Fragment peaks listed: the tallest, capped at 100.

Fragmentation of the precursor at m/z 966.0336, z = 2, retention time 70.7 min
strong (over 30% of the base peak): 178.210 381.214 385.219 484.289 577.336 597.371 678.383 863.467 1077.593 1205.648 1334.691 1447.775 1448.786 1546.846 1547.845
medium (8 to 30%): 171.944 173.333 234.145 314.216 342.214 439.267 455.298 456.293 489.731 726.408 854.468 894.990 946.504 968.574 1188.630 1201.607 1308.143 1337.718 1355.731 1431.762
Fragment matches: 234.15 y2; 381.21 y3; 577.34 y5; 678.38 y6; 863.47 y8; 1077.59 y10; 1205.65 y11; 1334.69 y12; 1447.78 y13; 1546.85 y14; 894.99 y15^2; 385.22 b3; 484.29 b4; 597.37 b5; 726.41 b6; 854.47 b7; 946.50 y9-H2O; 1188.63 y11-NH3; 1337.72 b12-NH3; 456.29 a4; 314.22 K[GG]V-CO internal; 342.21 K[GG]V internal; 455.30 K[GG]VL internal; 1448.79 y13 M+1; 1547.85 y14 M+1
Plausible peptides: {"AAK[GG]VLEQLTGQTPVFSK": "very high"}
Modifications: a diglycine remnant of ubiquitin on K3 | Molecular formula: C86H143N23O27 | Intensity explained: 85% | Backbone bonds with an ion: 11 of 16 | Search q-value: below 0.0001 | From protein: Large ribosomal subunit protein uL5 (RPL11, P62913) | Species: Homo sapiens | Measured neutral mass: 1930.053 Da | Order taken from the database: L8-T9, G10-Q11, P13-V14, S16-K17

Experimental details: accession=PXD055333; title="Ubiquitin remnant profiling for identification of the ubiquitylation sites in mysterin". The origin of the sample is Homo sapiens. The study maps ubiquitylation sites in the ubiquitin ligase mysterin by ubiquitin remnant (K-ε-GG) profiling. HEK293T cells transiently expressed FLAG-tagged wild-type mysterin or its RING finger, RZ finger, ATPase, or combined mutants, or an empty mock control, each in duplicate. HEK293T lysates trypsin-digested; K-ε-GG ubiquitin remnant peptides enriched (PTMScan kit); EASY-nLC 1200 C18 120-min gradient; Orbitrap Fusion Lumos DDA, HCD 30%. Sample details: strain: HEK293T; material: cells; genotype: mysterin RING finger mutant (H4014N) overexpression; extract: K-ε-GG ubiquitin remnant peptide enrichment. Protease used: trypsin. Instrument: Orbitrap Fusion Lumos; fragmentation: HCD.